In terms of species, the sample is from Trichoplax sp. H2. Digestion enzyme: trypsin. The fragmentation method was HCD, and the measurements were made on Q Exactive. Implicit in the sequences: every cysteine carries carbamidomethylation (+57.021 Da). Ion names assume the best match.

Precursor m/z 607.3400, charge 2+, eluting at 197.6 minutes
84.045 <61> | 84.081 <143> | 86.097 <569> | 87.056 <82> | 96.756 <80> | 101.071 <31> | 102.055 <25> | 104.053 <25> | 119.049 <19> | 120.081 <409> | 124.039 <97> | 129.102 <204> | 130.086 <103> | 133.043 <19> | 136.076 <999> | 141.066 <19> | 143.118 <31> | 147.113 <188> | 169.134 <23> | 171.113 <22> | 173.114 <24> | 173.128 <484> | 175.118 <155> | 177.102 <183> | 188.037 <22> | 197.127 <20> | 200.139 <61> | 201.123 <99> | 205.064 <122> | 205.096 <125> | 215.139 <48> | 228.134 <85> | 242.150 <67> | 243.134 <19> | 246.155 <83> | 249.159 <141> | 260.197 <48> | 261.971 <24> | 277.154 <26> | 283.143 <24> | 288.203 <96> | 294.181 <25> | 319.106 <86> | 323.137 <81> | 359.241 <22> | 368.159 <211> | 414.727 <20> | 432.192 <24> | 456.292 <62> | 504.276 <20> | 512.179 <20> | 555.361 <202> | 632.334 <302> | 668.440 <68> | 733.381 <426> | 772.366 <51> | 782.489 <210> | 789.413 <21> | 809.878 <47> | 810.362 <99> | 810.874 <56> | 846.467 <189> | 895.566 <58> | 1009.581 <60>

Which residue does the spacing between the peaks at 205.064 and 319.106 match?
With a residue mass of 114.043, asparagine (N) matches the gap of 114.042.

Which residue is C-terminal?
Arginine, i.e. R.

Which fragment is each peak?
m/z 86.10: imm(L/I)
m/z 782.49: y7
m/z 555.36: y5
m/z 175.12: y1
m/z 205.06: b2
m/z 319.11: b3
m/z 246.16: y2
m/z 87.06: imm(N)
m/z 668.44: y6
m/z 895.57: y8
m/z 104.05: imm(M)
m/z 432.19: b4
m/z 359.24: y3
m/z 141.07: b2-CH4SO

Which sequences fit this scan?
GM[Oxidation]NLNLPVIAR 99%
Likely also present: GFYLTGASELR (2+), giving b2 205.10, y2 288.20, b3 368.16, y4 504.28, y6 632.33, y7 733.38, y8 846.47